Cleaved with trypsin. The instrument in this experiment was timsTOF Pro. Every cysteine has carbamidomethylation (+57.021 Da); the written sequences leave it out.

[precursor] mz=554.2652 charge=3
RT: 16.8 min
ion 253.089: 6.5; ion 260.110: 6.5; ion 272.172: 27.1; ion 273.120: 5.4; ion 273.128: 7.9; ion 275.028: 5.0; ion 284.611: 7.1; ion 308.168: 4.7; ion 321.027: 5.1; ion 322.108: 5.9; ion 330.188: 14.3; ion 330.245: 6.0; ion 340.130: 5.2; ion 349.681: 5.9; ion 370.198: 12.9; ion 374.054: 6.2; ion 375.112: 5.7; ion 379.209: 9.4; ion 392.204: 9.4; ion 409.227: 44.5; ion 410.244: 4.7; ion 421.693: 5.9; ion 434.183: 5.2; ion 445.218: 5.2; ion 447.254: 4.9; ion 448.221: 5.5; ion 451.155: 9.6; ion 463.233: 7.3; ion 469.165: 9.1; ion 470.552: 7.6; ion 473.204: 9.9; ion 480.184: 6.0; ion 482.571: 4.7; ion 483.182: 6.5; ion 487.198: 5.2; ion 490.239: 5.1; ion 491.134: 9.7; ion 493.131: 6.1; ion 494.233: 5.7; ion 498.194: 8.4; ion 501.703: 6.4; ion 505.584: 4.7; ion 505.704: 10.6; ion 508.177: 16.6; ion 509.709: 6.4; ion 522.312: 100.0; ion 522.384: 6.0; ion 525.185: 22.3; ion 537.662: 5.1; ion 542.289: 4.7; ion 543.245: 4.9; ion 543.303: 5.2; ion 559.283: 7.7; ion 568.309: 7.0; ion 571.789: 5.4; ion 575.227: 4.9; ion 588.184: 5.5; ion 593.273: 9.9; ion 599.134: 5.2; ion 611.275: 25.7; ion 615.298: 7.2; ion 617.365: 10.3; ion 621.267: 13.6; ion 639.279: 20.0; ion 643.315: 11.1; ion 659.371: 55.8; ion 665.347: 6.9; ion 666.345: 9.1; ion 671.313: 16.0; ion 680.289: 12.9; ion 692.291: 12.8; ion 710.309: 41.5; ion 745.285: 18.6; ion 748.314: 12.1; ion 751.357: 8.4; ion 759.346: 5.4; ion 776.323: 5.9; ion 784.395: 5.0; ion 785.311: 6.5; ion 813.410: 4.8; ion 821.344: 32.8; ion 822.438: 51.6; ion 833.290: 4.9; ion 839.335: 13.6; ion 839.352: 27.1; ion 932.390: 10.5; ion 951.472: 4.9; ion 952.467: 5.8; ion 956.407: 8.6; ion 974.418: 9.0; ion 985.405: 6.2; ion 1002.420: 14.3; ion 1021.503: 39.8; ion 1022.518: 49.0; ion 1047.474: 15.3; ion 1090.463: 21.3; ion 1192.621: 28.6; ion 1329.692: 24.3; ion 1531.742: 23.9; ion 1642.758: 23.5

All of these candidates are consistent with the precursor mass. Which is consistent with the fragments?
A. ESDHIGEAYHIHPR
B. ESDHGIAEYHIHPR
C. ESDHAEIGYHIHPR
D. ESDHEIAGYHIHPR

(B)

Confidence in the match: 0.99
Peaks accounted for: y4 = 522.31, y5 = 659.37, y6 = 822.44, y8 = 1022.52, y3 = 409.23, b7 = 710.31, b8-H2O = 821.34, y10 = 1192.62, y2 = 272.17, b8 = 839.35, a6 = 611.28, y11 = 1329.69, y13 = 1531.74, b6 = 639.28, b5-H2O = 508.18, y5++ = 330.19, b9 = 1002.42, b6-H2O = 621.27, b7-H2O = 692.29, b4-H2O = 451.16, HGIA internal = 379.21, y3-NH3 = 392.20, b4 = 469.17, a9 = 974.42, y9++ = 568.31, y11++ = 665.35, b9++ = 501.70, y7 = 951.47